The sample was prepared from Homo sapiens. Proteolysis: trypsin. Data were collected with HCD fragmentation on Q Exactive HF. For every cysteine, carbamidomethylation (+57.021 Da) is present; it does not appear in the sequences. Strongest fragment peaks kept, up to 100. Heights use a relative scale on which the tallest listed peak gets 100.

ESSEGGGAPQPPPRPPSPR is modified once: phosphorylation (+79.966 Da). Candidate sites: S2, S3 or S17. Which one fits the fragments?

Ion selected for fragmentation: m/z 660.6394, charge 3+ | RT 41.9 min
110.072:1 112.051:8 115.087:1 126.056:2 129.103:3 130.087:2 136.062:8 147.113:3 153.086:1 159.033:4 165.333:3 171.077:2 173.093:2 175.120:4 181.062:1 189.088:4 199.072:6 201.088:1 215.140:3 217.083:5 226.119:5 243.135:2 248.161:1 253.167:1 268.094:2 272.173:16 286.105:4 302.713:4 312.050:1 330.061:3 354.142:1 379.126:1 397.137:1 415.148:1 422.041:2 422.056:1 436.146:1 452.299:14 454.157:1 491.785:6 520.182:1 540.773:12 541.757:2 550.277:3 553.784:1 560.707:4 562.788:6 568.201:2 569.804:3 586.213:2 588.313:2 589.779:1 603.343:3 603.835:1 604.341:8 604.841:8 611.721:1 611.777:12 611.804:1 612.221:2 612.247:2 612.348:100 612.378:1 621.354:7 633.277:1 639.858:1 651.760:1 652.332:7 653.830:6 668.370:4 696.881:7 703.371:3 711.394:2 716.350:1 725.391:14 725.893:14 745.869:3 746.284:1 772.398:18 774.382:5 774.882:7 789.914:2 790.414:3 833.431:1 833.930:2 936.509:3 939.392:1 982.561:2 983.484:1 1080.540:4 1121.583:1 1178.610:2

Looking at y9++ at 540.773, y15++ at 774.382 and y9+ at 1080.540, the match is with S17, not with S3. b2+ at 217.083, y9++ at 540.773 and y15++ at 774.382 can be matched with the modification on S17, but not with it on S2. Modified at S17: ESSEGGGAPQPPPRPPS[Phospho]PR.

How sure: secure
Fragment annotation: y2+ 272.173 | y15-H3PO4++ iso1 725.893 | y15-H3PO4++ 725.391 | y9++ 540.773 | y11-H3PO4++ iso1 604.841 | y11-H3PO4++ 604.341 | y14-H3PO4++ 696.881 | y15++ iso1 774.882 | y9-H3PO4++ 491.785 | b2-H2O+ 199.072 | internal GAP 226.119 | y15++ 774.382 | b2+ 217.083 | y13-H3PO4++ 668.370 | a2+ 189.088 | y9+ 1080.540 | b3-H2O+ 286.105 | y1+ 175.120 | y14++ 745.869 | y16-H3PO4++ iso1 790.414 | y9-H3PO4+ 982.561 | b7-H2O+ 586.213 | y17-H3PO4++ iso1 833.930 | y16-H3PO4++ 789.914 | b4-H2O+ 415.148 | y12-H3PO4++ 639.858 | y17-H3PO4++ 833.431 | y8+ 983.484 | y5+ 633.277